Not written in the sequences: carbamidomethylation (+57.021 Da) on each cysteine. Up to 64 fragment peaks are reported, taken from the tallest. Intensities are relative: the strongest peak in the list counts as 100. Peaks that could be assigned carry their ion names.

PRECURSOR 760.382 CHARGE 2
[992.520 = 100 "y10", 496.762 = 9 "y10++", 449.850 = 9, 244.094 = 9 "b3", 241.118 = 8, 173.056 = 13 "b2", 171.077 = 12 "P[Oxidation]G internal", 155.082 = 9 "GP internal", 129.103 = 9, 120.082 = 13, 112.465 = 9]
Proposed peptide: DGANGIP[Oxidation]GP[Oxidation]IGPP[Oxidation]GPR (doubtful) or DGANGIP[Oxidation]GPIGP[Oxidation]P[Oxidation]GPR (doubtful) or DGANGIP[Oxidation]GPIGPP[Oxidation]GP[Oxidation]R (doubtful)
Positional isomers that this scan does not fully resolve.
Observed mass: 1518.749 Da

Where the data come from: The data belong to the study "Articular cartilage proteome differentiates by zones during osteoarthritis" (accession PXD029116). Species sampled: Homo sapiens. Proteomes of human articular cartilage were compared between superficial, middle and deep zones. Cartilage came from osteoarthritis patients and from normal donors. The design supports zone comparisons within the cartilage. Experimental condition: material: articular cartilage; extract: superficial zone. Proteolysis: trypsin. Data were collected on Q Exactive.